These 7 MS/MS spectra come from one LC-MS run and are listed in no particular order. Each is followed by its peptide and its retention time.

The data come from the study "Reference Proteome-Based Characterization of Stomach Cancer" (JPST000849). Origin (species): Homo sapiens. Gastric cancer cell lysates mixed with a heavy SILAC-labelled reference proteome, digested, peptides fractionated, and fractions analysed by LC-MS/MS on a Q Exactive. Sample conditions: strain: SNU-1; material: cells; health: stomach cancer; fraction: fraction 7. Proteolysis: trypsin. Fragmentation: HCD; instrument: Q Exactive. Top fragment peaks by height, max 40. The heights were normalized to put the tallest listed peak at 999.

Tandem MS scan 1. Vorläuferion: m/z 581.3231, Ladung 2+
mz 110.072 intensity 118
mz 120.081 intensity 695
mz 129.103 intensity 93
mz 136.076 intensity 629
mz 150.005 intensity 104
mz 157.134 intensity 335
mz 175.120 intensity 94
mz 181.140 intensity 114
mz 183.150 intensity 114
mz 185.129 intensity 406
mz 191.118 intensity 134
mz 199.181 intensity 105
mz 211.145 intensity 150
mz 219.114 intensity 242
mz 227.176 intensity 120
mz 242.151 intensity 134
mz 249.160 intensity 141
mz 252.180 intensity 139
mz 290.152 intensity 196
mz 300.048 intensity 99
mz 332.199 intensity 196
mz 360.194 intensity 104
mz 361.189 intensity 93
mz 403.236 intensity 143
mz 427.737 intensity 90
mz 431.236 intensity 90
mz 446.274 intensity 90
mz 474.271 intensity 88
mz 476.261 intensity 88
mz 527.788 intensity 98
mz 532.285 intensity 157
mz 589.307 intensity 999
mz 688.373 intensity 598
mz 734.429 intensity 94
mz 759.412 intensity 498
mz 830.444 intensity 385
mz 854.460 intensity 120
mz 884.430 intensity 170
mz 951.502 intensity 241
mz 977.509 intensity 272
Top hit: ALFAAVGTAGQR (secure, 99%)
Fragment annotation: imm. F (120.081) | a2+ (157.134) | y1+ (175.120) | b2+ (185.129) | int FA-CO (191.118) | int FA (219.114) | int AAV (242.151) | int FAA (290.152) | b3+ (332.199) | y3+ (360.194) | b4+ (403.236) | y4+ (431.236) | a5+ (446.274) | b5+ (474.271) | y5+ (532.285) | y6+ (589.307) | y7+ (688.373) | y8+ (759.412) | y9+ (830.444) | y10+ (977.509)
RT (min): 55.6

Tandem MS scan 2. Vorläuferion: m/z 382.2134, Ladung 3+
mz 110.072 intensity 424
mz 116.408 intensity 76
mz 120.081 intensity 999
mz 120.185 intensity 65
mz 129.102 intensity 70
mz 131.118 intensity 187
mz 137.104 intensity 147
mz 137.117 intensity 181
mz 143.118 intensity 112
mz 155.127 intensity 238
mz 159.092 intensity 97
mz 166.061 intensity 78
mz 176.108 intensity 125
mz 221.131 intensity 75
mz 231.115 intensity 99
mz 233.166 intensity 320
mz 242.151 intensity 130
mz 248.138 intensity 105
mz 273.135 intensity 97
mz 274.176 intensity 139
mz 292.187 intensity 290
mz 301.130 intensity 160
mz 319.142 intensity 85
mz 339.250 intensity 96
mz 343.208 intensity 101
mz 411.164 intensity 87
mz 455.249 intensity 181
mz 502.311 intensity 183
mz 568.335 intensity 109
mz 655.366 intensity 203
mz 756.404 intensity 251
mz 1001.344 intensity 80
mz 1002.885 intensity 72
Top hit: IQFTSLYHK[+8.0142] (secure, 99%)
Fragment annotation: imm. H (110.072) | imm. F (120.081) | y1-H2O+ (137.117) | y1+ (155.127) | b2+ (242.151) | int YH-CO (273.135) | y2-H2O+ (274.176) | y2+ (292.187) | int YH (301.130) | y3+ (455.249) | y4+ (568.335) | y5+ (655.366)
RT (min): 56.6

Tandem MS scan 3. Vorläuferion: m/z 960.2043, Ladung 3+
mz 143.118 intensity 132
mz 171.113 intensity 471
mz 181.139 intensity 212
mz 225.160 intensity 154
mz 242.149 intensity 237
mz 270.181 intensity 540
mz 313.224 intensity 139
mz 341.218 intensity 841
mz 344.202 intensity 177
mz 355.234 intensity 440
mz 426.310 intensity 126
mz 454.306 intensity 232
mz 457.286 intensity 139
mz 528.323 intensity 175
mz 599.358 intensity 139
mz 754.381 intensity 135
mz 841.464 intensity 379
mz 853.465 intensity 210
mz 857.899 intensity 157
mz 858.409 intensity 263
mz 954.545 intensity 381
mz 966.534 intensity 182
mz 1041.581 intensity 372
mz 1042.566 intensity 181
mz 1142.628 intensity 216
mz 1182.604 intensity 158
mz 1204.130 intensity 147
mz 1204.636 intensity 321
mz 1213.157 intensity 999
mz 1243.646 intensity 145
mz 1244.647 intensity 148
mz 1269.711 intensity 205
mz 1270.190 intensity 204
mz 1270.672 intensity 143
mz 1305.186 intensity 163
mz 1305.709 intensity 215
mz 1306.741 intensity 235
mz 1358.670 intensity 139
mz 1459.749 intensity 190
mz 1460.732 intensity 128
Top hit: VAVAIPNR[+6.0201]PPDAVLTDTTSLNQAALYR[+6.0201] (secure, 99%)
Fragment annotation: a2+ (143.118) | b2+ (171.113) | y1+ (181.139) | int AVA (242.149) | b3+ (270.181) | a4+ (313.224) | b4+ (341.218) | y2+ (344.202) | int AVAI (355.234) | a5+ (426.310) | b5+ (454.306) | y3+ (457.286) | y4+ (528.323) | y5+ (599.358) | y7+ (841.464) | y8+ (954.545) | y9+ (1041.581) | y10+ (1142.628) | y22-H2O++ (1204.130) | y22-NH3++ (1204.636) | y22++ (1213.157) | b13+ (1306.741) | y13+ (1459.749)
RT (min): 93.5

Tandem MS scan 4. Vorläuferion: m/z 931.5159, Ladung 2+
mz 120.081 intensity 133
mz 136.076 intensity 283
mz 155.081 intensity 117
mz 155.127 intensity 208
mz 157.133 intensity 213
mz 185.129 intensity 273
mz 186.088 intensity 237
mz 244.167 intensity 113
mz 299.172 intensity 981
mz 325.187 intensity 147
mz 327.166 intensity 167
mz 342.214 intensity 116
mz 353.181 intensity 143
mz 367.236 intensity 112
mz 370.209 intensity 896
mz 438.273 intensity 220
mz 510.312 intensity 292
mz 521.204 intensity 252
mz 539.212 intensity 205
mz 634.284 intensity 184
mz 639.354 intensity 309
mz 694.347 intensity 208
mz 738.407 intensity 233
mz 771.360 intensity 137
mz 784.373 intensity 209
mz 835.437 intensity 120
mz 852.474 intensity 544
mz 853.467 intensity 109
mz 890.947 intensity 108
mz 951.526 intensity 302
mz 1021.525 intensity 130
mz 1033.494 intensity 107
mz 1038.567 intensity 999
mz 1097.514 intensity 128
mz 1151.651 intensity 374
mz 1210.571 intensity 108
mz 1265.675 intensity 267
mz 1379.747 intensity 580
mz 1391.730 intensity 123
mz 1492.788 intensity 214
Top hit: ALNALNNLSVNVENQIK[+8.0142] (secure, 99%)
Fragment annotation: y1+ (155.127) | a2+ (157.133) | b2+ (185.129) | int NA (186.088) | b3+ (299.172) | a4+ (342.214) | b4-NH3+ (353.181) | b4+ (370.209) | y4+ (510.312) | y5+ (639.354) | b7-NH3+ (694.347) | y13-NH3++ (738.407) | y7-NH3+ (835.437) | y7+ (852.474) | y8+ (951.526) | y9-NH3+ (1021.525) | y9+ (1038.567) | y10+ (1151.651) | y12+ (1379.747)
RT (min): 89.1

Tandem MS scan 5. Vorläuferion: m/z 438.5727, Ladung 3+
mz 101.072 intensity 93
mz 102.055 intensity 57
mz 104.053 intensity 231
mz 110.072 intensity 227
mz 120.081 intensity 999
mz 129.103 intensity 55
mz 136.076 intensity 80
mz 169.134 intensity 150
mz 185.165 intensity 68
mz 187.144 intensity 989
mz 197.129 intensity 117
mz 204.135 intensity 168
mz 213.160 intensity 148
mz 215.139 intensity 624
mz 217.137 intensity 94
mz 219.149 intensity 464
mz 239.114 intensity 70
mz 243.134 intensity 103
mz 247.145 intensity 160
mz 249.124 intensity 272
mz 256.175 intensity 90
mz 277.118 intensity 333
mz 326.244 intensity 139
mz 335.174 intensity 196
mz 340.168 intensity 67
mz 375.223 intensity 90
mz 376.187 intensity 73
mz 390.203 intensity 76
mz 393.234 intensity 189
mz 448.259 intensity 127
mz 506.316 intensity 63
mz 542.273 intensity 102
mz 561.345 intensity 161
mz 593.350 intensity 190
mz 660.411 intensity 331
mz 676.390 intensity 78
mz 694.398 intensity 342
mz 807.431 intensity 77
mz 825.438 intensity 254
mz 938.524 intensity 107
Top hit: VFELMTSLHTK[+8.0142] (secure, 99%)
Fragment annotation: imm. E (102.055) | imm. M (104.053) | imm. H (110.072) | imm. F (120.081) | int EL-CO (215.139) | a2+ (219.149) | int HT (239.114) | int EL (243.134) | b2+ (247.145) | int FE-CO (249.124) | y2+ (256.175) | int FE (277.118) | y3-H2O+ (375.223) | b3+ (376.187) | int FEL (390.203) | y3+ (393.234) | y4+ (506.316) | y5+ (593.350) | y6-H2O+ (676.390) | y6+ (694.398) | y7-H2O+ (807.431) | y7+ (825.438) | y8+ (938.524)
RT (min): 74.7

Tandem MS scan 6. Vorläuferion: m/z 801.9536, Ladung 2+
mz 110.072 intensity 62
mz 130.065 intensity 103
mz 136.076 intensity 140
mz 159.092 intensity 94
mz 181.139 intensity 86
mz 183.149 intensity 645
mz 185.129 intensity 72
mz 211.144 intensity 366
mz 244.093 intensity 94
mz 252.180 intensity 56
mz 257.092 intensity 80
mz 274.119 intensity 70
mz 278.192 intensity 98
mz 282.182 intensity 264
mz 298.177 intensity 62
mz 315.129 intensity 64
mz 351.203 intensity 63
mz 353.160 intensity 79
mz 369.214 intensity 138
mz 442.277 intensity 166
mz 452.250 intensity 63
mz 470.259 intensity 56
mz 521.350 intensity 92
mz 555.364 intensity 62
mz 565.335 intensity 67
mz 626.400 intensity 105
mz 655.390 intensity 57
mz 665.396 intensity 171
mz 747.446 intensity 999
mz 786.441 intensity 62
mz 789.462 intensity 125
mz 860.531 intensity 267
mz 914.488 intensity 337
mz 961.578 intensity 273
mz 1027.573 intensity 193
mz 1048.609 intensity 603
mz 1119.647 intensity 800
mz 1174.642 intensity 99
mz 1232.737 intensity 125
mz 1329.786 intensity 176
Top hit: WSPIASTLPELVQR[+6.0201] (secure, 99%)
Fragment annotation: imm. W (159.092) | y1+ (181.139) | int PI-CO (183.149) | int IA (185.129) | int PI (211.144) | b2+ (274.119) | int PIA (282.182) | int SPI (298.177) | b3-H2O+ (353.160) | int SPIA (369.214) | int ELVQ (470.259) | y4+ (521.350) | y12++ (665.396) | y6+ (747.446) | y7+ (860.531) | y8+ (961.578) | y9+ (1048.609) | y10+ (1119.647) | y11+ (1232.737) | y12+ (1329.786)
RT (min): 92.3

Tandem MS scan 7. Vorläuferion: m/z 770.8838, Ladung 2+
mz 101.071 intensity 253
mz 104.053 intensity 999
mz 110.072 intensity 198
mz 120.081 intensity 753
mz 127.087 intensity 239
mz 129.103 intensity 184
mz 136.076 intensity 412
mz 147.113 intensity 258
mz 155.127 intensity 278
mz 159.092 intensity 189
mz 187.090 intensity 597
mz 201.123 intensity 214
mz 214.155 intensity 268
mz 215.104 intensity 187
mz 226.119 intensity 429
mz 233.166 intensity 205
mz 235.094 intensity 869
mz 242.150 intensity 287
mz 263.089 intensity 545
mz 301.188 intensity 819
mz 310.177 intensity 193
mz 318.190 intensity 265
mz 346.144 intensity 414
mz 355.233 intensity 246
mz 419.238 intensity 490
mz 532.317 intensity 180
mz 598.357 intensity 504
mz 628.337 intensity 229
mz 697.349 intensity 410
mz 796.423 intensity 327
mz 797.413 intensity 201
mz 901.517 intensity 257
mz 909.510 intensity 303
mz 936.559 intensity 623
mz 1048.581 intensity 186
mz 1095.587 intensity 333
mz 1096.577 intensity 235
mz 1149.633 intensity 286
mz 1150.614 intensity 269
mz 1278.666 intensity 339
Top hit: MMETFQQLITYK[+8.0142] (secure, 99%)
Fragment annotation: imm. Q (101.071) | imm. M (104.053) | imm. F (120.081) | imm. Y (136.076) | y1+ (155.127) | int QL-CO (214.155) | a2+ (235.094) | int QL (242.150) | b2+ (263.089) | y2+ (318.190) | int QLI (355.233) | y3+ (419.238) | y4+ (532.317) | y7+ (901.517) | y8+ (1048.581) | y9+ (1149.633) | y10+ (1278.666)
RT (min): 91.2